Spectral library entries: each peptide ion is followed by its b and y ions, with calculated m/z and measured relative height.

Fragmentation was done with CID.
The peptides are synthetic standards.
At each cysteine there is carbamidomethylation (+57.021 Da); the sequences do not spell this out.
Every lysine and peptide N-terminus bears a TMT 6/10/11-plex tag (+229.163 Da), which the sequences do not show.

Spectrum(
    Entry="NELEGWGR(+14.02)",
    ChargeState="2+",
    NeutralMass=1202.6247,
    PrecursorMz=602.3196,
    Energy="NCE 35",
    mz=[189.135, 246.156, 344.213, 366.195, 430.717, 432.235, 473.256, 489.257, 586.340, 618.299, 715.382, 731.383, 772.404, 860.426, 958.483, 1015.505],
    intensity=[16, 4, 17, 1, 8, 4, 54, 99, 32, 11, 100, 55, 39, 21, 27, 58],
    ion=["y1", "y2", "b1", "y6++", "y7++", "y3", "b2", "y4", "b3", "y5", "b4", "y6", "b5", "y7", "b6", "b7"]
)

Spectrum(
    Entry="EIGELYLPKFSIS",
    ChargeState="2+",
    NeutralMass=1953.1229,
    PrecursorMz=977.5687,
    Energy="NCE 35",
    mz=[359.213, 472.297, 529.318, 658.361, 751.455, 771.445, 810.492, 824.989, 907.545, 925.047, 934.508, 1020.629, 1047.592, 1144.645, 1183.692, 1296.776, 1425.819, 1482.841, 1595.925],
    intensity=[23, 14, 11, 48, 36, 40, 6, 37, 100, 2, 56, 26, 48, 1, 18, 8, 1, 5, 2],
    ion=["b1", "b2", "b3", "b4", "b9++", "b5", "y5", "b10++", "y6", "b12++", "b6", "y7", "b7", "b8", "y8", "y9", "y10", "y11", "y12"]
)

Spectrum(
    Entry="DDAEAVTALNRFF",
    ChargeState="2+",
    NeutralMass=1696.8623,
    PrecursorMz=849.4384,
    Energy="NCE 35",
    mz=[313.155, 345.197, 384.214, 460.224, 469.256, 531.261, 583.299, 584.311, 660.304, 677.344, 693.365, 696.383, 731.341, 766.899, 767.420, 830.409, 868.468, 931.457, 967.536, 1002.494, 1038.573, 1115.578, 1167.616, 1229.621, 1238.653, 1353.680],
    intensity=[3, 24, 1, 89, 5, 19, 10, 2, 57, 1, 98, 12, 57, 41, 47, 55, 39, 22, 20, 26, 58, 22, 20, 8, 100, 30],
    ion=["y2", "b1", "y6++", "b2", "y3", "b3", "y4", "y10++", "b4", "y12++", "b11++", "y5", "b5", "b12++", "y6", "b6", "y7", "b7", "y8", "b8", "y9", "b9", "y10", "b10", "y11", "y12"]
)

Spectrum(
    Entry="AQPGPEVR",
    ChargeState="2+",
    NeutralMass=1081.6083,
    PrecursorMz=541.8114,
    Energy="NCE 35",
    mz=[175.119, 274.187, 301.207, 429.266, 500.283, 526.319, 557.304, 583.340, 654.357, 680.393, 782.416, 809.435, 908.504],
    intensity=[12, 76, 17, 49, 4, 8, 2, 16, 30, 3, 10, 100, 17],
    ion=["y1", "y2", "b1", "b2", "y4", "b3", "y5", "b4", "y6", "b5", "y7", "b6", "b7"]
)

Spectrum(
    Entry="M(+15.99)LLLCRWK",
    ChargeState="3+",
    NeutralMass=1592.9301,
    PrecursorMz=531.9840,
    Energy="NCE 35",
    mz=[376.276, 516.798, 562.355, 718.456],
    intensity=[50, 50, 100, 100],
    ion=["y1", "b6++", "y2", "y3"]
)